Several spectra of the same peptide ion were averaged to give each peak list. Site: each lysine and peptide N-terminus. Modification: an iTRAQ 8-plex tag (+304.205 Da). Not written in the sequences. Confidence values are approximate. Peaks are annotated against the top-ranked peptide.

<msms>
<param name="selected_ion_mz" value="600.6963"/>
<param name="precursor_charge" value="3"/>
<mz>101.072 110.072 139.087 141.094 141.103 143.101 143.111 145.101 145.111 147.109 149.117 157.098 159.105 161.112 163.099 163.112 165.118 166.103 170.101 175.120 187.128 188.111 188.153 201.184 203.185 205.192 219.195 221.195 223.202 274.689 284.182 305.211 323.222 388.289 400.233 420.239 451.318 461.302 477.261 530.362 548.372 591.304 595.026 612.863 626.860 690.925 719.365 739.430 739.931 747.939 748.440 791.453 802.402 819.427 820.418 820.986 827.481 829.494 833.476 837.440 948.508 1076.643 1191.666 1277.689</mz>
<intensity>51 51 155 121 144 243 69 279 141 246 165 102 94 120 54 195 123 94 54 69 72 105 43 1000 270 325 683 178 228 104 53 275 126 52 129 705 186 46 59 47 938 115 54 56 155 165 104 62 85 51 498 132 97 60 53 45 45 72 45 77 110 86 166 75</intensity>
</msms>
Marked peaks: 451.318 is y1; 548.372 is y2; 274.689 is y2(2+); 690.925 is y7(2+); 420.239 is b1; 477.261 is b2; 591.304 is b3; 719.365 is b4; 820.418 is b5; 626.860 is b6(2+); 530.362 is y2-H2O; 802.402 is b5-H2O; 595.026 is p-NH3(3+); 101.072 is immonium Q; 305.211 is cleaved tag
Likeliest peptide: N(deam)GNQTKPK (high, 99%)
PTMs: deamidation on N1; Elemental formula: C57[13C]21H134N21[15N]3O23; Calculated monoisotopic mass: 1799.0669 Da; Bonds covered: 7 of 7; From protein: Negative modulator of initiation of replication (seqA, P0AFY8); Species: Escherichia coli

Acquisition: Species of origin: Escherichia coli. Fragmentation: HCD.